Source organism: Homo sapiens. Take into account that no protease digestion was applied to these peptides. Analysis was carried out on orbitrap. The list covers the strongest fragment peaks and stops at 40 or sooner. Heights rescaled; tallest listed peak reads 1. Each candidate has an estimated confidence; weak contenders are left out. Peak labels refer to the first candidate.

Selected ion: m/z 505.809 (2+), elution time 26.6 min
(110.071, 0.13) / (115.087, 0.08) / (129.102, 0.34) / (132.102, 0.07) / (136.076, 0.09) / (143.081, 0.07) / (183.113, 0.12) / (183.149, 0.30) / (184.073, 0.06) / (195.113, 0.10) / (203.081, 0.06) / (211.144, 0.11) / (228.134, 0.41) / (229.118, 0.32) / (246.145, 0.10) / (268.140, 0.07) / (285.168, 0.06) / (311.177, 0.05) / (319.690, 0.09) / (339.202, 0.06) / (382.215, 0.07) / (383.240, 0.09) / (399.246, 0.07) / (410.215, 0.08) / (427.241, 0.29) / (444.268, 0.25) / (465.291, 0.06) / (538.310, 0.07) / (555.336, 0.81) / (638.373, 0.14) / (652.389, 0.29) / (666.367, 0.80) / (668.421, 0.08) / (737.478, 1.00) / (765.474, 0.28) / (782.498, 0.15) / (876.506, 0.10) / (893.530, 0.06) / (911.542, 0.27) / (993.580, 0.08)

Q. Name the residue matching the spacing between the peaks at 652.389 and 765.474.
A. Gap: 113.085 | Match: leucine or isoleucine (L/I) | Residue mass: 113.084

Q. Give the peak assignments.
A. y2 at 246.145; b2 at 285.168; b4 at 427.241; b5 at 555.336; b6 at 652.389; b7 at 765.474; b7++ at 383.240; b8 at 893.530; y2-H2O at 228.134; y2-NH3 at 229.118; b2-NH3 at 268.140; b4-NH3 at 410.215; b5-NH3 at 538.310; b8-NH3 at 876.506; a4 at 399.246; a7 at 737.478; int PLQ at 339.202

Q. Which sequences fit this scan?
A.
- QRAAKPLQV - almost certain

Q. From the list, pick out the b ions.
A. b2, b4, b5, b6, b7 and b8.

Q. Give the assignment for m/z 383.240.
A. The ion b7++ gives the peak at m/z 383.240; it corresponds to the first 7 residues (QRAAKPL), charge 2+.

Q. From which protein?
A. Serine/threonine-protein kinase VRK3 (VRK3, Q8IV63), residues 219 to 227.

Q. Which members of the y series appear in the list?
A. y2.